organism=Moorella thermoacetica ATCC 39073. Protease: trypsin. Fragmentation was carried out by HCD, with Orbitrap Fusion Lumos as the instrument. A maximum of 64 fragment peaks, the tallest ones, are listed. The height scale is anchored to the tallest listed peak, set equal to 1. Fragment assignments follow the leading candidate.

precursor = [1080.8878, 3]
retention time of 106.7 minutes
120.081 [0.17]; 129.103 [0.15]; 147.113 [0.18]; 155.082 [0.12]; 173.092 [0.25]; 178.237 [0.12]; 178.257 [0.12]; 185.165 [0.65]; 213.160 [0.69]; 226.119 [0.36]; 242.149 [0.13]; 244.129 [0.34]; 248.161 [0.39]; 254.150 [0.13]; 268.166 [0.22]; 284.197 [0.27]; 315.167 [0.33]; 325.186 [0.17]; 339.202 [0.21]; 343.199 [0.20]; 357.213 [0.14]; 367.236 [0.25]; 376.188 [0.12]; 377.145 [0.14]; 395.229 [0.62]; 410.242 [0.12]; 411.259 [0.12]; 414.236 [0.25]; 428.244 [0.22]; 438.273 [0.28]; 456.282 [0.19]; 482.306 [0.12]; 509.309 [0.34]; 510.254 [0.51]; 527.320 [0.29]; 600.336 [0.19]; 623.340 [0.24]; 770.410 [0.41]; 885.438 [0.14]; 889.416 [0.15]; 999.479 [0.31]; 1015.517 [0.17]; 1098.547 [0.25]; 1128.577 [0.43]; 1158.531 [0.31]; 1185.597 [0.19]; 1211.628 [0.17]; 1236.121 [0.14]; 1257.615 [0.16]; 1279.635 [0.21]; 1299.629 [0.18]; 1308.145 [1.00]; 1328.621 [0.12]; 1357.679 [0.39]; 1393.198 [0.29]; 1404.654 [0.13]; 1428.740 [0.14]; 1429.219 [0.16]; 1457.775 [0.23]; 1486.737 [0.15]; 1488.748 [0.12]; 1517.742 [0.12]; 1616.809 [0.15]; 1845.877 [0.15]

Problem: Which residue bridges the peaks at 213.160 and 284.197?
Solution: The observed gap, 71.037, agrees with the residue mass of alanine (A), 71.037.

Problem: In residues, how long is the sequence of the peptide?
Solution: 30 residues.

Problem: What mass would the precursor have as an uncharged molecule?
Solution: 3239.642 Da [(m/z − 1.00728) × 3].

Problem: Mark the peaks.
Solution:
- y_1, 147.113
- y_2, 248.161
- y_3, 395.229
- y_4, 510.254
- y_5, 623.340
- y_6, 770.410
- y_7, 885.438
- y_8, 999.479
- y_9, 1098.547
- y_12, 1457.775
- y_19++, 1128.577
- y_20++, 1185.597
- y_22++, 1279.635
- y_23++, 1308.145
- y_24++, 1357.679
- y_25++, 1393.198
- b_2, 213.160
- b_3, 284.197
- b_5, 456.282
- b_6, 527.320
- b_13, 1211.628
- b_20++, 1015.517
- y_1-H2O, 129.103
- y_23-NH3++, 1299.629
- b_4-H2O, 367.236
- b_5-H2O, 438.273
- b_6-H2O, 509.309
- b_28-NH3++, 1488.748
- a_2, 185.165
- int(PG), 155.082
- int(AT), 173.092
- int(ATA-H2O), 226.119
- int(AAV), 242.149
- int(ATA), 244.129
- int(ATAA), 315.167
- int(TAAV), 343.199
- int(LATA), 357.213
- int(DFL), 376.188
- int(NDF), 377.145
- immonium F, 120.081

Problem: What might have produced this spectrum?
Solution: VLATAAVGSTNPEFRPGDFVIVNDFLDFTK, very high, 99%

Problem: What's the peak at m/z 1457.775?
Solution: The ion y_12 gives the peak at m/z 1457.775; it corresponds to the last 12 residues (FVIVNDFLDFTK), charge 1+.